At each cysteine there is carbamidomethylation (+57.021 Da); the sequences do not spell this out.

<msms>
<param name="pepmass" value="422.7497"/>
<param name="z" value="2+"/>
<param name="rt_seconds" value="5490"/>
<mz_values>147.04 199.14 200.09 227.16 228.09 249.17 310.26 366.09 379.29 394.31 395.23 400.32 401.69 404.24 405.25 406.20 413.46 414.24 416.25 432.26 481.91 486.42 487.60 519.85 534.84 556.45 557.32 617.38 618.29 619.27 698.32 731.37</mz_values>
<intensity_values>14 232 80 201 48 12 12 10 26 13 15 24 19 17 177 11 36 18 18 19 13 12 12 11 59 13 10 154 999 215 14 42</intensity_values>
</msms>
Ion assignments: 618.29 y(5); 731.37 y(6) +L; 227.16 b(2) +LL; 199.14 a(2); 619.27 y(5) 13C
Suggested sequence: LLWDVAK, confident, 98%
Modifications: none
Formula: C41H65N9O10
Calculated monoisotopic mass: 843.4854 Da
Bonds covered: 2 of 6
Organism: Magallana gigas
Residues whose order the peaks leave open: W3-K7

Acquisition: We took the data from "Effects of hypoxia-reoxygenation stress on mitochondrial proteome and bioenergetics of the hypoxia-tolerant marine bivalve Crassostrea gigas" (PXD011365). Sample source (organism): Magallana gigas. Sample conditions: material: gill mitochondria; extract: phosphoprotein-enriched mitochondrial proteins. Digestion protease: trypsin. Ion dissociation was performed by CID. Expect fragment mass errors of up to 0.5 m/z.